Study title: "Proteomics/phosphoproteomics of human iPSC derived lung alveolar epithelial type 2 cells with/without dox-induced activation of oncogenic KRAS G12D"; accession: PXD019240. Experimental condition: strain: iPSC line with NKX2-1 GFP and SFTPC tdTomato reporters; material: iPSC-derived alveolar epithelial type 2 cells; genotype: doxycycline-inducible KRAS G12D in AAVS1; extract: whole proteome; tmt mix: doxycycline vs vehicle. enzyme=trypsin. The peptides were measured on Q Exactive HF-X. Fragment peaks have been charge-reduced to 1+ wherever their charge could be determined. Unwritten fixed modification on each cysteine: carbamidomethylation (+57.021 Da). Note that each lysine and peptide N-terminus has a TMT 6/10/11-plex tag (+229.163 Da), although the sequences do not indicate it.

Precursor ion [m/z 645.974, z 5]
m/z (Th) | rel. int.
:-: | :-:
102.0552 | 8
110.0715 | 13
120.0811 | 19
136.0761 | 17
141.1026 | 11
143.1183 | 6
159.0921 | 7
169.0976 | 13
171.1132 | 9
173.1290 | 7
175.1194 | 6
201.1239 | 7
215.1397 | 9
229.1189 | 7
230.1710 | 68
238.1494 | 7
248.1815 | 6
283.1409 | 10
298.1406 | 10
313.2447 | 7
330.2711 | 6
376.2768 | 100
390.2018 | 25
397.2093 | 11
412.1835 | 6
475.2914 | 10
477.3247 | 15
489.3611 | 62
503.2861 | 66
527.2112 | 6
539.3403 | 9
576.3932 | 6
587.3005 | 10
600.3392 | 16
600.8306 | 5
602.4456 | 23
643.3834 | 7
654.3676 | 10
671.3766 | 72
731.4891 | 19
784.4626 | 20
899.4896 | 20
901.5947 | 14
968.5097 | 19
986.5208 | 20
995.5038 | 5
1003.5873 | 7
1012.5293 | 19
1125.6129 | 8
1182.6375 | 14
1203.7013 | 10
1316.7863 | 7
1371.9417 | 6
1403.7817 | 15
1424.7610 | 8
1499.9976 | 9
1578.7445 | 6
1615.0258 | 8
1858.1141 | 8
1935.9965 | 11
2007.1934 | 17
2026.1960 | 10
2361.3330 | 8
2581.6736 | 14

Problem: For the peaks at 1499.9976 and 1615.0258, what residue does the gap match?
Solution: Gap: 115.0282 | Match: aspartate (D) | Residue mass: 115.0269

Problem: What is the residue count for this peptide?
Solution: Its length is 23 residues.

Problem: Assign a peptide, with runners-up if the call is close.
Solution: CIPALDSLTPANEDQKIGIEIIK (confidence 0.99)

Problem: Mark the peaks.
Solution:
376.28 y1
671.38 b4
230.17 whole tag
503.29 b2
489.36 y2
390.20 b1
602.45 y3
986.52 b7
784.46 b5
899.49 b6
968.51 b7-H2O
731.49 y4
600.34 b3
901.59 y6
1182.64 b9-H2O
169.10 internal PA
397.21 internal PALD
141.10 internal PA-CO
475.29 a2
283.14 internal PAN
2026.20 y14
1500.00 y9
215.14 internal LT
171.11 internal IG
1615.03 y10
102.06 E immonium
1858.11 y12
643.38 a4
173.13 internal SL-CO
201.12 internal SL
229.12 internal LD
1371.94 y8
527.21 internal PANED
412.18 internal PANE
143.12 internal IG-CO

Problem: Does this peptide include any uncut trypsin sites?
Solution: 1: after K16.

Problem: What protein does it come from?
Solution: 60 kDa heat shock protein, mitochondrial (HSPD1, P10809), residues 447 to 469.

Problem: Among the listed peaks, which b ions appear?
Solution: b1, b2, b3, b4, b5, b6 and b7.

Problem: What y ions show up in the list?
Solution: y1, y2, y3, y4, y6, y8, y9, y10, y12 and y14.